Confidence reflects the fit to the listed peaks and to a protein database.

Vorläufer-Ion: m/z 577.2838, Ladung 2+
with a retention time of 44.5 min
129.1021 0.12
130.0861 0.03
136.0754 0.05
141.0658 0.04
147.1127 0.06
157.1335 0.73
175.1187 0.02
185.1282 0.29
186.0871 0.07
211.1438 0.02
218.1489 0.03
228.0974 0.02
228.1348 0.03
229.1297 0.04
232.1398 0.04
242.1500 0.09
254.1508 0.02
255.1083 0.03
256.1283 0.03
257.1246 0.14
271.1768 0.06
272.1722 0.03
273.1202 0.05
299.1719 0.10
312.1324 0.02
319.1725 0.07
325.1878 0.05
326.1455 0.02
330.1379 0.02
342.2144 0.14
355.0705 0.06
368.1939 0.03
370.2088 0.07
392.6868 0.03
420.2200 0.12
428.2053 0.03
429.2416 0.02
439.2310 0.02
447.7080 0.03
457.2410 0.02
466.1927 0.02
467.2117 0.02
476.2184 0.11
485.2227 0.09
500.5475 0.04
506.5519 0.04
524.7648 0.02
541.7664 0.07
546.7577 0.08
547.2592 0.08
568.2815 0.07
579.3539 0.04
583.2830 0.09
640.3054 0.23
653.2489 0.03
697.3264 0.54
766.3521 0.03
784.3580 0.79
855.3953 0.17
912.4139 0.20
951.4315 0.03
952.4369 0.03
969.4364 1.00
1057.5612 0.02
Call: ALGGASGGYTSGR
Est. probability: 0.99
Elemental formula: C47H76N16O18; Explained intensity: 82%; Bonds covered: 12 of 12; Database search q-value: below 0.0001; Neutral mass: 1152.553 Da
Matched peaks: y11 = 969.4364, y8 = 784.3580, a2 = 157.1335, y7 = 697.3264, b2 = 185.1282, y6 = 640.3054, y10 = 912.4139, y9 = 855.3953, a5 = 342.2144, y4 = 420.2200, y11-H2O++ = 476.2184, b4 = 299.1719, y5 = 583.2830, b3 = 242.1500, y11++ = 485.2227, internal GGA = 186.0871, precursor-H2O++ = 568.2815, b5 = 370.2088, y3 = 319.1725, y12++ = 541.7664, a4 = 271.1768, imm(Y) = 136.0754, internal GGAS = 273.1202, y2 = 232.1398, y8++ = 392.6868, internal LGG = 228.1348, y11-H2O isotope = 952.4369, y8-H2O = 766.3521, y11-H2O = 951.4315, y10-H2O++ = 447.7080, y9++ = 428.2053, y1 = 175.1187, b6-H2O = 439.2310, b6 = 457.2410

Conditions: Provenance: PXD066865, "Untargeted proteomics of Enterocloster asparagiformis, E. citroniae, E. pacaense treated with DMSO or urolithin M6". Sample details: material: cell lysate; treatment: vehicle (DMSO); time: 4 h. The protease here was trypsin. Run on Orbitrap Fusion.